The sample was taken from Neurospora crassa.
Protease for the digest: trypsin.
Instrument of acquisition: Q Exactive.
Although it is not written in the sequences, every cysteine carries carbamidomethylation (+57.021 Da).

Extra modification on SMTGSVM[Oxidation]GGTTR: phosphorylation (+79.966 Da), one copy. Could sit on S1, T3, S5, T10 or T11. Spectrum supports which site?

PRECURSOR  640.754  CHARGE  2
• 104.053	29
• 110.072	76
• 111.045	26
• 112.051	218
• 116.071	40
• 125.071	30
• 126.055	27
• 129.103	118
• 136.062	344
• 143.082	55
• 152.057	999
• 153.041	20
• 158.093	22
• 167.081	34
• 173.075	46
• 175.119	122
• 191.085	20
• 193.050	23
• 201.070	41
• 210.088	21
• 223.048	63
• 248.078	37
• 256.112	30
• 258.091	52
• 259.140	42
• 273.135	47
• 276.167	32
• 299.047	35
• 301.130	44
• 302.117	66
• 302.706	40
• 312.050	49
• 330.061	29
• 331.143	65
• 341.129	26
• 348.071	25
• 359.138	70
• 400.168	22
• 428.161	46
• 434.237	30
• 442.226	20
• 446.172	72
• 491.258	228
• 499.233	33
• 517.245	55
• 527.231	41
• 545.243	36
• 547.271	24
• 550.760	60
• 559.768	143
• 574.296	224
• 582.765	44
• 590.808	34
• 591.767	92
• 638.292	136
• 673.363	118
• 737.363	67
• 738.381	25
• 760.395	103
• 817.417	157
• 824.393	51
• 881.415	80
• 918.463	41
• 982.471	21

Modification site S1, peptide S[Phospho]MTGSVM[Oxidation]GGTTR. Supporting ion data: b2 at 299.047 and y10 at 982.471. Fit: S1, not T3. ion(s): b2 at 299.047, y8 at 824.393 and y9 at 881.415 | fits: S1 | does not fit: S5. A fit to y5 at 491.258, y6 at 638.292 and y9 at 881.415 is obtained with S1 and not with T10.

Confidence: 98%
Matched peaks: imm. M = 104.053; y1-NH3 = 158.093; y1 = 175.119; b2-H3PO4 = 201.070; y2-NH3 = 259.140; y2 = 276.167; b2 = 299.047; b3-H3PO4 = 302.117; b4-H3PO4 = 359.138; y4 = 434.237; b5-H3PO4 = 446.172; y5 = 491.258; b6-H3PO4 = 545.243; y6-CH4SO = 574.296; p-H3PO4^2+ = 591.767; y6 = 638.292; y7-CH4SO = 673.363; y7 = 737.363; y8-CH4SO = 760.395; y9-CH4SO = 817.417; y8 = 824.393; y9 = 881.415; y10-CH4SO = 918.463; y10 = 982.471